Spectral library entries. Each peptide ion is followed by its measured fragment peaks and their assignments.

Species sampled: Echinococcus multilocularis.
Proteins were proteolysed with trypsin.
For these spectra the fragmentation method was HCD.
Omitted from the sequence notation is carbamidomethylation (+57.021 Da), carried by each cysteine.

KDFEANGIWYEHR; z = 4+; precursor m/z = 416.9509
x 120.081 | height 2891 | id immonium F; x 127.050 | height 436; x 129.103 | height 3071; x 130.066 | height 899; x 130.086 | height 1582
x 132.081 | height 1339; x 136.076 | height 1519 | id immonium Y; x 141.103 | height 564; x 143.118 | height 2039; x 147.113 | height 2688
x 159.077 | height 440; x 159.092 | height 7124 | id immonium W; x 170.060 | height 1283; x 172.072 | height 1876 | id internal NG; x 175.119 | height 3340 | id y1
x 186.124 | height 610; x 195.112 | height 607; x 201.106 | height 665; x 209.092 | height 597; x 216.392 | height 2019
x 226.119 | height 1351 | id b2-H2O; x 227.102 | height 475 | id b2-NH3; x 235.107 | height 688; x 240.134 | height 1290; x 244.130 | height 1840 | id b2
x 249.097 | height 508; x 260.197 | height 938; x 285.157 | height 517 | id internal NGI; x 293.161 | height 509; x 302.650 | height 1437
x 305.128 | height 879; x 311.171 | height 1101; x 312.177 | height 4624 | id y2; x 315.166 | height 546; x 322.155 | height 883
x 328.113 | height 4646; x 337.154 | height 484; x 344.146 | height 831; x 350.697 | height 5322; x 354.137 | height 438
x 355.160 | height 432; x 373.183 | height 1094 | id b3-H2O; x 373.280 | height 1085; x 374.214 | height 603; x 387.172 | height 6460 | id y5-NH3(2+)
x 391.198 | height 2106 | id b3; x 392.206 | height 766; x 395.686 | height 1477 | id y5(2+); x 413.203 | height 1967; x 422.203 | height 570
x 441.204 | height 4724; x 488.309 | height 1715; x 502.228 | height 712 | id b4-H2O; x 520.240 | height 1155 | id b4; x 526.287 | height 1776
x 529.249 | height 436 | id y8-NH3(2+); x 554.287 | height 1439; x 555.281 | height 619; x 591.276 | height 972 | id b5; x 603.336 | height 2432
x 604.278 | height 4873 | id y4; x 700.388 | height 10000; x 744.326 | height 475 | id b7-H2O; x 790.363 | height 4202 | id y5
P(correct): 0.99

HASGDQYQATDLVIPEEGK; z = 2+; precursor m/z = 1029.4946
x 147.113 | height 477 | id y1; x 175.120 | height 331; x 181.108 | height 781 | id a2; x 186.123 | height 313 | id y2-H2O; x 199.107 | height 634 | id internal PE-CO
x 204.134 | height 1157 | id y2; x 209.104 | height 2383 | id b2; x 227.103 | height 1393 | id internal PE; x 248.115 | height 174; x 288.203 | height 278
x 296.137 | height 277 | id b3; x 302.633 | height 887; x 302.676 | height 353; x 315.166 | height 1761 | id y3-H2O; x 315.202 | height 183
x 333.177 | height 1897 | id y3; x 356.145 | height 1757 | id internal PEE; x 406.196 | height 312; x 413.171 | height 558 | id internal PEEG; x 431.181 | height 447
x 444.210 | height 419 | id y4-H2O; x 462.218 | height 684 | id y4; x 468.182 | height 720 | id b5; x 479.707 | height 314 | id b9(2+); x 523.256 | height 293
x 541.261 | height 928 | id y5-H2O; x 559.170 | height 265; x 559.272 | height 10000 | id y5; x 578.234 | height 255 | id b6-H2O; x 579.237 | height 374 | id b11-NH3(2+)
x 587.740 | height 257 | id b11(2+); x 596.244 | height 635 | id b6; x 654.350 | height 246 | id y6-H2O; x 672.356 | height 1421 | id y6; x 700.390 | height 491
x 731.318 | height 279; x 742.180 | height 226; x 759.310 | height 730 | id b7; x 771.422 | height 270 | id y7; x 776.339 | height 188
x 842.622 | height 186; x 884.513 | height 244 | id y8; x 887.366 | height 709 | id b8; x 900.156 | height 278; x 930.432 | height 181
x 950.649 | height 179; x 958.404 | height 505 | id b9; x 1011.576 | height 273; x 1041.446 | height 282 | id b10-H2O; x 1100.585 | height 173 | id y10
x 1156.475 | height 211 | id b11-H2O; x 1174.479 | height 1390 | id b11; x 1259.566 | height 309 | id a12; x 1269.550 | height 215 | id b12-H2O; x 1282.646 | height 207 | id y12-NH3
x 1287.555 | height 1250 | id b12; x 1358.662 | height 238; x 1368.620 | height 287 | id b13-H2O; x 1386.625 | height 1858 | id b13; x 1471.728 | height 196 | id a14
x 1481.717 | height 247 | id b14-H2O; x 1482.685 | height 206 | id b14-NH3; x 1499.716 | height 1470 | id b14; x 1500.695 | height 699
P(correct): 0.99

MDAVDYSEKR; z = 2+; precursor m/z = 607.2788
x 84.081 | height 1043 | id immonium K-NH3; x 86.097 | height 875; x 88.595 | height 330; x 104.046 | height 321; x 104.053 | height 4548 | id immonium M
x 112.088 | height 280 | id immonium R-NH3; x 115.087 | height 278; x 120.081 | height 262; x 126.055 | height 300; x 129.093 | height 392
x 129.102 | height 3533; x 130.087 | height 266; x 136.076 | height 740 | id immonium Y; x 137.345 | height 265; x 143.118 | height 2146 | id internal AV-CO
x 159.077 | height 360 | id internal DA-CO; x 171.112 | height 716 | id internal AV; x 174.058 | height 1010; x 175.119 | height 3069 | id y1; x 187.070 | height 875 | id internal DA
x 201.069 | height 1833; x 202.052 | height 328; x 216.657 | height 308; x 216.667 | height 535; x 216.692 | height 1467
x 219.079 | height 2329 | id a2; x 226.119 | height 560; x 240.135 | height 564; x 244.129 | height 298; x 247.075 | height 8936 | id b2
x 251.101 | height 385 | id internal YS; x 272.123 | height 378; x 286.140 | height 848 | id internal DAV; x 286.188 | height 280 | id y2-NH3; x 302.658 | height 951
x 303.213 | height 2927 | id y2; x 318.111 | height 8008 | id b3; x 341.681 | height 486 | id y5(2+); x 357.212 | height 558; x 371.173 | height 898
x 388.219 | height 1300; x 389.183 | height 733 | id a4; x 399.192 | height 550 | id y6(2+); x 401.164 | height 300 | id internal DAVD; x 417.176 | height 258 | id b4
x 432.257 | height 430 | id y3; x 448.726 | height 878 | id y7(2+); x 484.246 | height 761 | id y8(2+); x 519.291 | height 1921 | id y4; x 520.287 | height 329
x 541.760 | height 355 | id y9(2+); x 542.266 | height 383 | id y9(2+) M+1; x 665.333 | height 488; x 682.351 | height 5801 | id y5; x 779.357 | height 390
x 780.345 | height 514 | id y6-NH3; x 797.209 | height 468; x 797.378 | height 10000 | id y6; x 855.454 | height 560; x 856.456 | height 850
x 896.451 | height 3052 | id y7; x 967.484 | height 2908 | id y8; x 971.485 | height 478; x 1082.515 | height 1998 | id y9
P(correct): 0.99